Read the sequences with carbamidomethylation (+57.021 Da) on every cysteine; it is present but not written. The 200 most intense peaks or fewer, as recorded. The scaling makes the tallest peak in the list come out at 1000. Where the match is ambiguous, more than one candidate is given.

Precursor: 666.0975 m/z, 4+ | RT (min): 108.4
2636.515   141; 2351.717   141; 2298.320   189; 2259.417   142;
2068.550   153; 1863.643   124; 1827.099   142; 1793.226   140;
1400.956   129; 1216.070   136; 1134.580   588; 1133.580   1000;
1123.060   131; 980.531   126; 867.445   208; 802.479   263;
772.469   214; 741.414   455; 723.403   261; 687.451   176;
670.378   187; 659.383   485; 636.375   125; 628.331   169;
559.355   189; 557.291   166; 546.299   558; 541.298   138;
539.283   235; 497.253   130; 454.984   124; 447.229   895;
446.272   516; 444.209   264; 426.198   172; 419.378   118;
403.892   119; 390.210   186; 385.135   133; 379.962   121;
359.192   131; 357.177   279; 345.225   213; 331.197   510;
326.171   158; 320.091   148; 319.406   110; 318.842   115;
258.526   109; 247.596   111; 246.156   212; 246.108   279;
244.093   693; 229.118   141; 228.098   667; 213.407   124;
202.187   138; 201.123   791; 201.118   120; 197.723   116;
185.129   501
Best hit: SLQDIIAILGM(ox)DELSEDDKLTVAR (firm, 99%)
PTMs: oxidation on M11 | Theoretical neutral mass: 2660.3579 Da | Precursor error: +1.1 ppm | Measured neutral mass: 2660.361 Da | Residues whose order the peaks leave open: S1-L2, Q3-D4, I8-L14, S15-D17, A23-R24
Labelled peaks: 201.123 (b2); 246.156 (y2); 320.091 (internal-GM(ox)D); 345.225 (y3); 357.177 (internal-LQD); 426.198 (b4-18); 444.209 (b4); 446.272 (y4); 539.283 (b5-18); 557.291 (b5); 559.355 (y5); 670.378 (b6); 687.451 (y6); 723.403 (b7-18); 741.414 (b7); 802.479 (y7); 1133.580 (y10); 1134.580 (y10 M+1)
Probably co-isolated: SSAIPLDEIEAVILVGGGTR, 3+, precursor 666.37. Ions: 246.108 (b3); 359.192 (b4); 390.210 (y4); 447.229 (y5); 546.299 (y6); 659.383 (y7); 772.469 (y8)

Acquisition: The enzyme used for digestion was trypsin. MS/MS acquired on Q Exactive.